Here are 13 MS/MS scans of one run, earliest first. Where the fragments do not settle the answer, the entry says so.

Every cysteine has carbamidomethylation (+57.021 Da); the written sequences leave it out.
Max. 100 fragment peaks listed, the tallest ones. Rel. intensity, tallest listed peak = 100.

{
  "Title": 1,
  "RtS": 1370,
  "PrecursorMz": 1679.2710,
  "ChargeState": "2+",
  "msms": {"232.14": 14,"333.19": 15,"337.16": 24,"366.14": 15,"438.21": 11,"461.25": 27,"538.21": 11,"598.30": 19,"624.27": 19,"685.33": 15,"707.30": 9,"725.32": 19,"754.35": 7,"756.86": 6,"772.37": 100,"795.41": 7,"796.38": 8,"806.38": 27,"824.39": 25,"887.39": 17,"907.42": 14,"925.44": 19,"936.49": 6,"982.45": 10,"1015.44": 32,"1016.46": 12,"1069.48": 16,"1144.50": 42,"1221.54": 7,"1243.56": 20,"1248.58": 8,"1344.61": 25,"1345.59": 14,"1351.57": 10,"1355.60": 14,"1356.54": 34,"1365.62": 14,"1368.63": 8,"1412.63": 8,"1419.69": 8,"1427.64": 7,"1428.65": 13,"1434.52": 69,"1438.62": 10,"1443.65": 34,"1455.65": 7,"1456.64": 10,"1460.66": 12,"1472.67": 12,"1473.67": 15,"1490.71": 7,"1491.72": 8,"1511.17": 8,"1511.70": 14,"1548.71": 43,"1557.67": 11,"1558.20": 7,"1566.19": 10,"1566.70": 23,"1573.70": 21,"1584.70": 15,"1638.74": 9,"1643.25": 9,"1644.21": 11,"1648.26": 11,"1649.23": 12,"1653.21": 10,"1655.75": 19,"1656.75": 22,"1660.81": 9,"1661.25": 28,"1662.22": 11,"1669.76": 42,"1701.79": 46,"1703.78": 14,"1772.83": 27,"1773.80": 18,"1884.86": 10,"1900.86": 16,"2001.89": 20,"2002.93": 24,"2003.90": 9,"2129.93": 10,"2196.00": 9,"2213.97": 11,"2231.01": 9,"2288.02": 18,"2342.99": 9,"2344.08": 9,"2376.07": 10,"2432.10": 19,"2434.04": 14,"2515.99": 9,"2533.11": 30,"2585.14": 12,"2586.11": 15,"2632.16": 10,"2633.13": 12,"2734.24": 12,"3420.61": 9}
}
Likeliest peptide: AHQTGETVTGSGTQTQAGATQTVEQDSSHQTGR picked at isotope +1
Match confidence: 99%
Monoisotopic mass: 3355.5261 Da | Neutral mass: 3356.527 Da (M+1 peak)
Annotation:
y2	232.14
y3	333.19
y4	461.25
y5	598.30
y6	685.33
y7	772.37
y8	887.39
y9	1015.44
y10	1144.50
y11	1243.56
y12	1344.61
y13	1472.67
y14	1573.70
y16	1701.79
y17	1772.83
y18	1900.86
y19	2001.89
y20	2129.93
y21	2231.01
y22	2288.02
y24	2432.10
y25	2533.11
y26	2632.16
y32(2+)	1643.25
b3	337.16
b4	438.21
b6	624.27
b7	725.32
b8	824.39
b9	925.44
b10	982.45
b11	1069.48
b14	1355.60
b15	1456.64
b16	1584.70
b17	1655.75
b20	1884.86
b26	2585.14
y7-H2O	754.35
y13-NH3	1455.65
y21-NH3	2213.97
y31-NH3(2+)	1566.19
b7-H2O	707.30
b8-H2O	806.38
b9-H2O	907.42
b15-H2O	1438.62
b16-H2O	1566.70
b17-NH3	1638.74
b23-NH3	2196.00
precursor-H2O(2+)	1669.76
y13 13C	1473.67
b17 13C	1656.75

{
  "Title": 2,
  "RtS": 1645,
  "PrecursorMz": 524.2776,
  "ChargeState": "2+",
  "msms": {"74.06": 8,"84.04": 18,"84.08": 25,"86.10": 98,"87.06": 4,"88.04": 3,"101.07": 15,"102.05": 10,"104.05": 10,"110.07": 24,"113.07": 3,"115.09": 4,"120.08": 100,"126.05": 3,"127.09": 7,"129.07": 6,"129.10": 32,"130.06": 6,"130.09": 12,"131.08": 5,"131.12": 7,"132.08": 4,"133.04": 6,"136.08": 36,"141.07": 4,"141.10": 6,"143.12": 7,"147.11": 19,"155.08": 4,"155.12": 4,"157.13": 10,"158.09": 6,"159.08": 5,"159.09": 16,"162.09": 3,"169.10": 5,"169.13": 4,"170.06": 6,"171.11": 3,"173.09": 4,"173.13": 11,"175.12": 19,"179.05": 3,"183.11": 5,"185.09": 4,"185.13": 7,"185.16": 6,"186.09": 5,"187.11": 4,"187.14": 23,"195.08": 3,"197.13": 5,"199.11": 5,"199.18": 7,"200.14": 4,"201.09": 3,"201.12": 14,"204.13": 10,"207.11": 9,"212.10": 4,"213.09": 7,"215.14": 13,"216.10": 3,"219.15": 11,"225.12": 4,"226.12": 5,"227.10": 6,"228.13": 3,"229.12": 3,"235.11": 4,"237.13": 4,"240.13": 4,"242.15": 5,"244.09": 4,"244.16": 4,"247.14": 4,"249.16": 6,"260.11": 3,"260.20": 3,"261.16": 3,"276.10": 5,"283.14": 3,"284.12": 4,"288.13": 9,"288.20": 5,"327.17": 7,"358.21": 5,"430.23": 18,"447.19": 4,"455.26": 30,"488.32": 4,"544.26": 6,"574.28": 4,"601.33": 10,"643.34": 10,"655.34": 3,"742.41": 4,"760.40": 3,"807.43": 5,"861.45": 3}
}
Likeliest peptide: unidentified
Neutral mass: 1046.541 Da

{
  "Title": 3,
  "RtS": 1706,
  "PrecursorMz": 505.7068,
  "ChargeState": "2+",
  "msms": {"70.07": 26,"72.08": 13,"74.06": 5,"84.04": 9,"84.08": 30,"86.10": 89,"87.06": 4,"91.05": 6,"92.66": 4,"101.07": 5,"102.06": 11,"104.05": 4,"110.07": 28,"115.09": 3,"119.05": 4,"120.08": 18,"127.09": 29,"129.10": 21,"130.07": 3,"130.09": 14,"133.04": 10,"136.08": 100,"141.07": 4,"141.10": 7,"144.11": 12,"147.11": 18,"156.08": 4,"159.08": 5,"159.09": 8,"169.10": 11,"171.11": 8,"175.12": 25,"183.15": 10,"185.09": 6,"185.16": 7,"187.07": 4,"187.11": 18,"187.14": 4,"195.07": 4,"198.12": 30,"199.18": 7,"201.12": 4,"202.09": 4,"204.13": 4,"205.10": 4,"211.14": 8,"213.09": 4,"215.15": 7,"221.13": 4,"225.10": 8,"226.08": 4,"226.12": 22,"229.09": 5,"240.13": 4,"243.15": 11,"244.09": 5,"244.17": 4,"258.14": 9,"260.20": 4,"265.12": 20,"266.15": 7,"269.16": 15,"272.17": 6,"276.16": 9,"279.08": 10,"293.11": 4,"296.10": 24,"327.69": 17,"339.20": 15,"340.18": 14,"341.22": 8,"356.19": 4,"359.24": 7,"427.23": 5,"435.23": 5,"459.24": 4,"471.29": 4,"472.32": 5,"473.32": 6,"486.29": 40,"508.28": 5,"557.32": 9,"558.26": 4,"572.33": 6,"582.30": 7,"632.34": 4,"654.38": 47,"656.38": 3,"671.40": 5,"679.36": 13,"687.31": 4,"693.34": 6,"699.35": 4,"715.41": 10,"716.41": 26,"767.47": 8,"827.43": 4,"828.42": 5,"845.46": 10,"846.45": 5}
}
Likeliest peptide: CYEMASHL
Match confidence: 70%
Neutral mass: 1009.399 Da
Annotation:
y2	269.16
y3	356.19
y4	427.23
y6	687.31
a1	133.04
a2	296.10
imm(E-H2O)	84.04
imm(L/I)	86.10
imm(E)	102.06
imm(M)	104.05
imm(H)	110.07
imm(Y)	136.08

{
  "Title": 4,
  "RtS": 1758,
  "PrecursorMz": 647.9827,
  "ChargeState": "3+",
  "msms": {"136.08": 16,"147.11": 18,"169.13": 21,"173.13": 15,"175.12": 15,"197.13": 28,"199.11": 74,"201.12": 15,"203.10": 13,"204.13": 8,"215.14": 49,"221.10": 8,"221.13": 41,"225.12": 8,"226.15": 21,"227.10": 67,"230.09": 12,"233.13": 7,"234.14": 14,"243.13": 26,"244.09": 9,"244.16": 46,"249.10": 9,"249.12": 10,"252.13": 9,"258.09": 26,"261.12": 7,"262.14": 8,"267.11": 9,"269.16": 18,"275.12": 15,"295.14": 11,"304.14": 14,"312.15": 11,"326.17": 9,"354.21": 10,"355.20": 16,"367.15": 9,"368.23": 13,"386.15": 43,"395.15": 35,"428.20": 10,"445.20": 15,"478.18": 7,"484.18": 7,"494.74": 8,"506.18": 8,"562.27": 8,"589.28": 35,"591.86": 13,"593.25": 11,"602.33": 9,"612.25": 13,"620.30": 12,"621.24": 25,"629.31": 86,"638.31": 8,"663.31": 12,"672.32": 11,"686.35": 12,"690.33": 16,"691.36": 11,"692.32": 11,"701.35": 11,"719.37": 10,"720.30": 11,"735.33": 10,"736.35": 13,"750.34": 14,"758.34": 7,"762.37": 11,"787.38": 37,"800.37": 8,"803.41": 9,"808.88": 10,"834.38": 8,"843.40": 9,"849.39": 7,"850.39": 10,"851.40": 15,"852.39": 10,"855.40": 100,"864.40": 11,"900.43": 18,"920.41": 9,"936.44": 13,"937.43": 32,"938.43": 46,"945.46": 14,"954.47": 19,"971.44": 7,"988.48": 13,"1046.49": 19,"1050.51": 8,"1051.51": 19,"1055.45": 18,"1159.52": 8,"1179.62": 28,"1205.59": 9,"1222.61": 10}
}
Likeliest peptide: VPEPCHPK(+43.01)VPEPCQPK
Match confidence: 90%
Monoisotopic mass: 1940.9237 Da | Neutral mass: 1940.926 Da
Annotation:
y1	147.11
y2	244.16
y5	629.31
y6	758.34
y7	855.40
y7(2+)	428.20
y8	954.47
y10	1222.61
y13(2+)	808.88
b2	197.13
b3	326.17
b6	720.30
b8(2+)	494.74
y2-H2O	226.15
y3-H2O	354.21
y3-NH3	355.20
y10-NH3	1205.59
y13-NH3(2+)	800.37
y14-H2O(2+)	864.40
b8-NH3	971.44
a2	169.13
a6	692.32
int PK(+43.01)V	368.23
int PCQ	386.15
int PCH	395.15
int PEPC	484.18
int PCHPK(+43.01)V	762.37

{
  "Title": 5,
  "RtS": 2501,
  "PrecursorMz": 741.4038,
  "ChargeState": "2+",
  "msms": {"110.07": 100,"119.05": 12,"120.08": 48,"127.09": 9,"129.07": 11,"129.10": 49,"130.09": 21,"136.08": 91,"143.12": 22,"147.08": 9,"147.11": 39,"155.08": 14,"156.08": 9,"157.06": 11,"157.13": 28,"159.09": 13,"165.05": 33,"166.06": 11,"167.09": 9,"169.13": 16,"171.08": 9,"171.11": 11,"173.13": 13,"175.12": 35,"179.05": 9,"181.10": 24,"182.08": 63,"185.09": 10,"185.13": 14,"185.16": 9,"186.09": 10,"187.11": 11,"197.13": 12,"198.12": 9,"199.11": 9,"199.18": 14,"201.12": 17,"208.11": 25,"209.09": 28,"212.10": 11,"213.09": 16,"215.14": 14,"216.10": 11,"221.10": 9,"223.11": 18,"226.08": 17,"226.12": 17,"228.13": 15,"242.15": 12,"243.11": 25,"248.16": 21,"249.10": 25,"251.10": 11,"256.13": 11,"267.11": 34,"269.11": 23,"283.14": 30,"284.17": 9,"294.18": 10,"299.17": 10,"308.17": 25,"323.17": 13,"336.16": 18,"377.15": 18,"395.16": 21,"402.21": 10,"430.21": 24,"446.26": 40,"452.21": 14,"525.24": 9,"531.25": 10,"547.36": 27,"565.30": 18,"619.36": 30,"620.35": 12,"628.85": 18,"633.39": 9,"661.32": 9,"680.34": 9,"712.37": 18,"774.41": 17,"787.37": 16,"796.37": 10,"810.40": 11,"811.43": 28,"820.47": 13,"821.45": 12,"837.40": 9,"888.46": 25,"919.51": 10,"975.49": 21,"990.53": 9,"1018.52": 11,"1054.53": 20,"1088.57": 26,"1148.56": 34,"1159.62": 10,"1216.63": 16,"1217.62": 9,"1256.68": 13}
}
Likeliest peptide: QPPPQEIFVPTTK
Match confidence: 75%
Neutral mass: 1480.793 Da
Annotation:
y1	147.11
y2	248.16
y4	446.26
y11	1256.68
y11(2+)	628.85
b2	226.12
b3	323.17
y1-H2O	129.10
y1-NH3	130.09
b2-H2O	208.11
b2-NH3	209.09
b4-H2O	402.21
b5-NH3	531.25
b11-H2O	1216.63
b11-NH3	1217.62
a2	198.12
imm(F)	120.08

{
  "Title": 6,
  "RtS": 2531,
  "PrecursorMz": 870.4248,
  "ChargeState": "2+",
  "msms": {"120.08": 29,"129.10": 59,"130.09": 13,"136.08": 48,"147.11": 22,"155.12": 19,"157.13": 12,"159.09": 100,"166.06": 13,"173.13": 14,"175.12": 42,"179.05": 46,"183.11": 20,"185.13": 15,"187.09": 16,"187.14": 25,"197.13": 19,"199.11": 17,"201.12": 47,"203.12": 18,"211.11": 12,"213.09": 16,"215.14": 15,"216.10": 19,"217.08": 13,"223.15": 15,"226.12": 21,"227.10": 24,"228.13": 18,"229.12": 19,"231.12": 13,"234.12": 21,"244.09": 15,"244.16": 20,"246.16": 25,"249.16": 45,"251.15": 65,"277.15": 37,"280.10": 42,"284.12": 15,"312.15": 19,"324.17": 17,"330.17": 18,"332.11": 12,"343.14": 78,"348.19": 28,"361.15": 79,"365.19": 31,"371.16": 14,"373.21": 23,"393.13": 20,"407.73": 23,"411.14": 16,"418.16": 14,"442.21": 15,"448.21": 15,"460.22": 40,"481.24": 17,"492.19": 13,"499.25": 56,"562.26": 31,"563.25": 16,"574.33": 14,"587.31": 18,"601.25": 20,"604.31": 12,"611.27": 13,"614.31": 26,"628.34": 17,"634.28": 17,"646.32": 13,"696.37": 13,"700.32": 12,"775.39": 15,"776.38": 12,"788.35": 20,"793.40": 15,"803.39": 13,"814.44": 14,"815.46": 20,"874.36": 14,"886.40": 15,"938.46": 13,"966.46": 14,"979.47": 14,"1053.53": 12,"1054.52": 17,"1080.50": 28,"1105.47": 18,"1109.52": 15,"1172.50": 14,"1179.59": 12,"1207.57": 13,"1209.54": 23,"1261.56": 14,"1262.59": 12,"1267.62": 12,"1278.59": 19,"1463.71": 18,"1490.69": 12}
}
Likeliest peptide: LHNLNSNWFPEGSKP
Match confidence: 99%
Monoisotopic mass: 1738.8427 Da | Neutral mass: 1738.835 Da | Termini: one end was not made by the enzyme
Annotation:
y2	244.16
y6	614.31
y11	1262.59
b2	251.15
b3	365.19
b7	793.40
b8	979.47
y5-H2O	499.25
b7-H2O	775.39
b8-H2O(2+)	481.24
b9-NH3	1109.52
a2	223.15
imm(F)	120.08
imm(W)	159.09

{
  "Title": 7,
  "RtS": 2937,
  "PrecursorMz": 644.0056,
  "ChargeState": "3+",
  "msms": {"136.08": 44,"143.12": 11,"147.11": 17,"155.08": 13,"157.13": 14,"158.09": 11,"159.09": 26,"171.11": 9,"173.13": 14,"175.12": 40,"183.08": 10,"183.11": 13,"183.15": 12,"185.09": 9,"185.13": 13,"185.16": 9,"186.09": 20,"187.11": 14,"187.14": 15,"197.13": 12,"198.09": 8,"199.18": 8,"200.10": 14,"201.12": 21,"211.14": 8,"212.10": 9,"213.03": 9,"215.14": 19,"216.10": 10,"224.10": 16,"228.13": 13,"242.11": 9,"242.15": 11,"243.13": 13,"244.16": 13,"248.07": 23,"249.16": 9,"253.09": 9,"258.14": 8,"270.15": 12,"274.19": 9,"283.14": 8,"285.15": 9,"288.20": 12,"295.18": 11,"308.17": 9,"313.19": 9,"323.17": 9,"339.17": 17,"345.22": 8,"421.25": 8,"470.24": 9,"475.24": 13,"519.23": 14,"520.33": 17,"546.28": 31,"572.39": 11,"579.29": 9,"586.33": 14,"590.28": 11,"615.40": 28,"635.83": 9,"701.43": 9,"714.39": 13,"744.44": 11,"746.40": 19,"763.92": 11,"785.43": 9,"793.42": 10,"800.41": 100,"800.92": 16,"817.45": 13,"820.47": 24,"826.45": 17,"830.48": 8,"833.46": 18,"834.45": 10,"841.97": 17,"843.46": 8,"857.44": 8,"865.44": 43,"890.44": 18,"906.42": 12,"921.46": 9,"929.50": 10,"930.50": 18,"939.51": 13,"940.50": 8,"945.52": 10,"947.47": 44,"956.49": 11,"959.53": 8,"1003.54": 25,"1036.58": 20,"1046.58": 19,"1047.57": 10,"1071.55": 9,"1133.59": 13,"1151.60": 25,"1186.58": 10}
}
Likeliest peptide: no confident match
Neutral mass: 1928.995 Da

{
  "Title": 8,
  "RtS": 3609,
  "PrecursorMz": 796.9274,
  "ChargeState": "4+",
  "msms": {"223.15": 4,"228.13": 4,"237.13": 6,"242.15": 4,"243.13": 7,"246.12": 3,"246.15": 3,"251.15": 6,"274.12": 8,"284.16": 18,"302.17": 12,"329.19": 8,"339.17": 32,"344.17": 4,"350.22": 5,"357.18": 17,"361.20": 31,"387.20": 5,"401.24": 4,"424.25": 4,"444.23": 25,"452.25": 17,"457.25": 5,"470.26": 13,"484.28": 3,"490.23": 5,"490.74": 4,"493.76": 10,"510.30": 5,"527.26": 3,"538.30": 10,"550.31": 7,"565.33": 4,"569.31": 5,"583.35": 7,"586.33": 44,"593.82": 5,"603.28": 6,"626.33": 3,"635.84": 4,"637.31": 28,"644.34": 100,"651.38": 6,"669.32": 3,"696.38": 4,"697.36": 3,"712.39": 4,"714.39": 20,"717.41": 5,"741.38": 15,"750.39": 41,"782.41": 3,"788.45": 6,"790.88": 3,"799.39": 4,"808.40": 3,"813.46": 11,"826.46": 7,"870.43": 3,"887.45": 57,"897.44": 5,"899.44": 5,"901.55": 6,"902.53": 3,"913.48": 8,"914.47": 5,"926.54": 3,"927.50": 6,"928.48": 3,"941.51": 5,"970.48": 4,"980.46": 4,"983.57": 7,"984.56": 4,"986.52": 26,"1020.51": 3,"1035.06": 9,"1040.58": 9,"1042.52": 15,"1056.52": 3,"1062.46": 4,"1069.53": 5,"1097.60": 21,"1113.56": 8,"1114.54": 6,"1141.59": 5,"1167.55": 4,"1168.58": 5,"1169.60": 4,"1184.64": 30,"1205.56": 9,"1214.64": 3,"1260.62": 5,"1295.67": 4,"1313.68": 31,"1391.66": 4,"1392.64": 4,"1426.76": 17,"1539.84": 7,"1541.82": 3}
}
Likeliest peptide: no peptide assigned
Neutral mass: 3183.680 Da

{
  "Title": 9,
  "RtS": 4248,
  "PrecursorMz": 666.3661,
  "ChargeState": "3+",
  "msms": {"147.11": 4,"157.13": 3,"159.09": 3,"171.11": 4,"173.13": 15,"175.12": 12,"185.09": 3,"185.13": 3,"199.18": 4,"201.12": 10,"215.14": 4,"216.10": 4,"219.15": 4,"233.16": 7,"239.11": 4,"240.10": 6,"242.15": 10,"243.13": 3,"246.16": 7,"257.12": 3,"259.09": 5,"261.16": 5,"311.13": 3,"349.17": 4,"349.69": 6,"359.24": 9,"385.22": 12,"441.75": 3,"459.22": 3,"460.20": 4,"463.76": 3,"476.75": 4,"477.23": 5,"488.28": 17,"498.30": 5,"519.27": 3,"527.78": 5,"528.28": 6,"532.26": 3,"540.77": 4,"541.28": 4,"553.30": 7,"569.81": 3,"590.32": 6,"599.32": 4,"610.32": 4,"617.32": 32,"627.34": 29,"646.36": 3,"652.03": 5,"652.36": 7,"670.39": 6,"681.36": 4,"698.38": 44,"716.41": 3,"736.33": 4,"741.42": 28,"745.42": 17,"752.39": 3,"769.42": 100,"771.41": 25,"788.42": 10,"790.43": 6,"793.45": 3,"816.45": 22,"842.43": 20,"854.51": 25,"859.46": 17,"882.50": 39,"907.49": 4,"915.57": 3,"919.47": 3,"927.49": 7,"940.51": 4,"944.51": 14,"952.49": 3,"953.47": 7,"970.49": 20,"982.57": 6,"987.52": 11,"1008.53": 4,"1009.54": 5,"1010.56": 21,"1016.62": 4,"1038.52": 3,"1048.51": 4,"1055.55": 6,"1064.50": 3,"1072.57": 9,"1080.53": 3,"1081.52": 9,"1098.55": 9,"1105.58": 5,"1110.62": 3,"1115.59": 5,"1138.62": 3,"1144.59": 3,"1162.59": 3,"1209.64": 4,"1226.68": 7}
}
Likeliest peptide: RVELEAALQQAK(+43.01)EELAR
Match confidence: 90%
Monoisotopic mass: 1996.0702 Da | Neutral mass: 1996.076 Da
Annotation:
y1	175.12
y2	246.16
y3	359.24
y4	488.28
y5	617.32
y6	788.42
y7	859.46
y8	987.52
b3	385.22
b4	498.30
b5	627.34
b6	698.38
b6(2+)	349.69
b7	769.42
b8	882.50
b8(2+)	441.75
b9	1010.56
b10	1138.62
b10(2+)	569.81
y5-H2O	599.32
y7-NH3	842.43
y8-NH3	970.49
y9-NH3	1098.55
b5-NH3	610.32
b6-NH3	681.36
b7-NH3	752.39
a6	670.39
a7	741.42
a8	854.51
a9	982.57
a10	1110.62
int AL-CO	157.13
int AL	185.13
int EL-CO	215.14
int LQ	242.15
int EL	243.13
int QQ	257.12
int EE	259.09

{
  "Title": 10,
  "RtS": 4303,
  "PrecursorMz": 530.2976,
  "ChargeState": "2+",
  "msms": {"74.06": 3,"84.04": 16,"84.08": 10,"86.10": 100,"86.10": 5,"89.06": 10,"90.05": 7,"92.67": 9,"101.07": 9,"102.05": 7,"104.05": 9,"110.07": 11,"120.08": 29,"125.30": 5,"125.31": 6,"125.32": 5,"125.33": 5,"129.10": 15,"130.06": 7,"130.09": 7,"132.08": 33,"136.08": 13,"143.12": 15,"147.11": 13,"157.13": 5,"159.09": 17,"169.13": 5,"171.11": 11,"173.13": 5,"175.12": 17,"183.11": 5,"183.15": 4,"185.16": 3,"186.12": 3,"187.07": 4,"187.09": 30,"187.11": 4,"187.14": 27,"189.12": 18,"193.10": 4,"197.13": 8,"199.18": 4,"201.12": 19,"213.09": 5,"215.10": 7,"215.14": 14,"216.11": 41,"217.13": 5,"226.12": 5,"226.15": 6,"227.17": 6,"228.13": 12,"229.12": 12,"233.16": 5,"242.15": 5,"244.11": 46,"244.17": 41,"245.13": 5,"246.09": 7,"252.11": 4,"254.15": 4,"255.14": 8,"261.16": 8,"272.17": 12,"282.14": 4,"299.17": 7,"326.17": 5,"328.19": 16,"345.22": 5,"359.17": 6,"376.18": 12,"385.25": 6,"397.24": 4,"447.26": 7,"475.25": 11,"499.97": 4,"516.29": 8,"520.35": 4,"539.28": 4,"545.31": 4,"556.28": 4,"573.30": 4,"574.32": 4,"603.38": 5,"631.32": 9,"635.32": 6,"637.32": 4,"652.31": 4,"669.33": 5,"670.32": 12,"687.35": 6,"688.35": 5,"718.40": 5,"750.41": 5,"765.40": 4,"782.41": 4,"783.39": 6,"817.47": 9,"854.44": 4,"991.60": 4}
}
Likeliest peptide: TLMNLGGLAVA
Match confidence: 75%
Neutral mass: 1058.581 Da
Annotation:
y1	90.05
y2	189.12
b2	215.14
b5	573.30
b7	687.35
y2-H2O	171.11
b2-H2O	197.13
b5-NH3	556.28
b7-NH3	670.32
b9-NH3	854.44
a1	74.06
a2	187.14
a5	545.31
int LGG	228.13
int GGLA	299.17
int LMN	359.17
imm(L/I)	86.10
imm(M)	104.05

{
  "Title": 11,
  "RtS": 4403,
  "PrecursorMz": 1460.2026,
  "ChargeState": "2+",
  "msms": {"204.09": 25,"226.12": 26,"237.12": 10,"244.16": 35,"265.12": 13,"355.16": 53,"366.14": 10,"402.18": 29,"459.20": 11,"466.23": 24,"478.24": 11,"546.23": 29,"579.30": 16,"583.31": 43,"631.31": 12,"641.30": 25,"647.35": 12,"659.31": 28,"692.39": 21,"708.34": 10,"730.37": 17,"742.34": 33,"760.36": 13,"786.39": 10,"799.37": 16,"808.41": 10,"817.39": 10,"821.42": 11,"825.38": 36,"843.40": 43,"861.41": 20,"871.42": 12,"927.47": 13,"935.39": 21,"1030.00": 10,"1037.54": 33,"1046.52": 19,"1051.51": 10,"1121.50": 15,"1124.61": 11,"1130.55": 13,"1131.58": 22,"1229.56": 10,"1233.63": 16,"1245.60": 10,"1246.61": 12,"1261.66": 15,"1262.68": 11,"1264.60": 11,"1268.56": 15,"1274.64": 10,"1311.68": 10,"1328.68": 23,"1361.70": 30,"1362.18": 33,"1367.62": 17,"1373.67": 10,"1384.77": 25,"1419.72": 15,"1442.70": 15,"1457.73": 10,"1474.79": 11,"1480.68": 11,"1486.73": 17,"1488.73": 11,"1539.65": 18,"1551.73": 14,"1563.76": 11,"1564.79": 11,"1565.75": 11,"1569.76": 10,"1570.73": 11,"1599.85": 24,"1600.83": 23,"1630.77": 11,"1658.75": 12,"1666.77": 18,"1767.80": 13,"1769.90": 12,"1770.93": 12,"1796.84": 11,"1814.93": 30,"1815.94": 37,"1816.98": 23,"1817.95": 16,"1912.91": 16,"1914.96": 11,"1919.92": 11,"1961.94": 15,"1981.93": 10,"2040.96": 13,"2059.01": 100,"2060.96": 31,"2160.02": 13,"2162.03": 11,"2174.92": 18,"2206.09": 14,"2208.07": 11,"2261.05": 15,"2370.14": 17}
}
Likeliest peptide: TYHGSLTTPPCTENVHWFVLADFVK
Match confidence: 99%
Monoisotopic mass: 2918.4062 Da | Neutral mass: 2918.391 Da | Termini: one end was not made by the enzyme
Annotation:
y6	692.39
y9	1124.61
y10	1261.66
y12	1474.79
y16	1961.94
y17	2059.01
y17(2+)	1030.00
y18	2160.02
b2	265.12
b3	402.18
b4	459.20
b5	546.23
b6	659.31
b7	760.36
b8	861.41
b15	1658.75
y12-NH3	1457.73
y17-H2O	2040.96
b6-H2O	641.30
b7-H2O	742.34
b8-H2O	843.40
a2	237.12
a6	631.31

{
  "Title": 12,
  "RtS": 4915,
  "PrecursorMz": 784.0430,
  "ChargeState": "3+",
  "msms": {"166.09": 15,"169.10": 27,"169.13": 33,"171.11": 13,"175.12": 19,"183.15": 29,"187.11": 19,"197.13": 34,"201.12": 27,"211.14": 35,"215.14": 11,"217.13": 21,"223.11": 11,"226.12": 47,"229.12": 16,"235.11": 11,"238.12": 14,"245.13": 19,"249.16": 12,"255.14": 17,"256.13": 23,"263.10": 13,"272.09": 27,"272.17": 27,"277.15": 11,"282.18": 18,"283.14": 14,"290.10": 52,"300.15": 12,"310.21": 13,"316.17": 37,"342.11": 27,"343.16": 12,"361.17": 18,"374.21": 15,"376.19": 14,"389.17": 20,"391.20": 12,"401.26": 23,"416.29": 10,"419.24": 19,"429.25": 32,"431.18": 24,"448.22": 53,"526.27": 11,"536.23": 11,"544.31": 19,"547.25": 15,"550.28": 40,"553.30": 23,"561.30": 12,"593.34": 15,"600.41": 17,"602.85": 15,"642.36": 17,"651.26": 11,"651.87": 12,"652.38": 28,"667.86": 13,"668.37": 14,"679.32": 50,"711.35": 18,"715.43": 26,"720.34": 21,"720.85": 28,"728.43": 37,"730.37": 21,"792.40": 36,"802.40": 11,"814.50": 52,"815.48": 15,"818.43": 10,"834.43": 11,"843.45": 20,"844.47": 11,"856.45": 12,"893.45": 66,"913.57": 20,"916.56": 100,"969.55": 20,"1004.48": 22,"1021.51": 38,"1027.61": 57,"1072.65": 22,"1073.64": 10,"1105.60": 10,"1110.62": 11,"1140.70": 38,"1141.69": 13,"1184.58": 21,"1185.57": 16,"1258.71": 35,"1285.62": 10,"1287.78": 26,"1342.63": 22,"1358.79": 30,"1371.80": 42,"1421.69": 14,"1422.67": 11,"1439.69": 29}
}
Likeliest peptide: SSDVFDIFPGTYQTLEMFPR
Match confidence: 99%
Monoisotopic mass: 2349.0987 Da | Neutral mass: 2349.107 Da | Termini: one end was not made by the enzyme
Annotation:
y1	175.12
y2	272.17
y3	419.24
y4	550.28
y5	679.32
y6	792.40
y7	893.45
y8	1021.51
y9	1184.58
y10	1285.62
y11	1342.63
y12	1439.69
y12(2+)	720.34
b3	290.10
b4	389.17
b5	536.23
b6	651.26
y2-NH3	255.14
y8-NH3	1004.48
y12-H2O	1421.69
y12-NH3	1422.67
y12-H2O(2+)	711.35
b3-H2O	272.09
a4	361.17
int PGT-H2O	238.12
int PGT	256.13
int FDI	376.19
int PGTYQ	547.25
y12(2+) 13C	720.85

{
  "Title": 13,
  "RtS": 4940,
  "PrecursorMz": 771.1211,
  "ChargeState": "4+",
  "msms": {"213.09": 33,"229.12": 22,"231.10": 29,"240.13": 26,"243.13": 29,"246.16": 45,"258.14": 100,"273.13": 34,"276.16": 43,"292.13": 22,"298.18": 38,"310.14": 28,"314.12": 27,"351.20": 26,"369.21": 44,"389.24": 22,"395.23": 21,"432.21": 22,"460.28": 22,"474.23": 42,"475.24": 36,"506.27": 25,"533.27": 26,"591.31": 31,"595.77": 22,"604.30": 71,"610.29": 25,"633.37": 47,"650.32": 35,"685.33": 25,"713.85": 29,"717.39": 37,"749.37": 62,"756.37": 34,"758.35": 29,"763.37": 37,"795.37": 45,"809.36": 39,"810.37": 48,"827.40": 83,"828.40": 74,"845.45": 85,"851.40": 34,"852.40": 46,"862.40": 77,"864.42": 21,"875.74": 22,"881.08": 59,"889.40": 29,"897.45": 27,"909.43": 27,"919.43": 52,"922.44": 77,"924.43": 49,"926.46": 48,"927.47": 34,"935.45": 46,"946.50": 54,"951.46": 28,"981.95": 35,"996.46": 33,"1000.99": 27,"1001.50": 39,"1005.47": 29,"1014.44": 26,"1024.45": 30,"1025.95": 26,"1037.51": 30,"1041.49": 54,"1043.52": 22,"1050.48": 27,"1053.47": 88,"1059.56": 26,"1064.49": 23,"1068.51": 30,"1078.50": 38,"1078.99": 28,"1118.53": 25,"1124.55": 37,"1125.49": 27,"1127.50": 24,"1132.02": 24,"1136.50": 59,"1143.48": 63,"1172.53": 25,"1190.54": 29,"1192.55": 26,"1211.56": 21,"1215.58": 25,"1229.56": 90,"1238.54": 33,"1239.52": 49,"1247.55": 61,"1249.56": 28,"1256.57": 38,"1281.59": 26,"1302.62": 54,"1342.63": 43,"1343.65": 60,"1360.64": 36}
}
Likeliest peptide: unidentified
Neutral mass: 3080.455 Da

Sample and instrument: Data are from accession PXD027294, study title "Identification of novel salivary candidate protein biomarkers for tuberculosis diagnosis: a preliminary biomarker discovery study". Species sampled: Homo sapiens. Salivary proteins methanol/chloroform precipitated, FASP trypsin digestion, C18 desalting; nanoLC C18 (60 min 6-40% acetonitrile gradient) on Q Exactive Orbitrap, top-10 data-dependent acquisition, positive mode. Experimental condition: material: saliva. For digestion, trypsin was used. These are HCD spectra acquired on Q Exactive.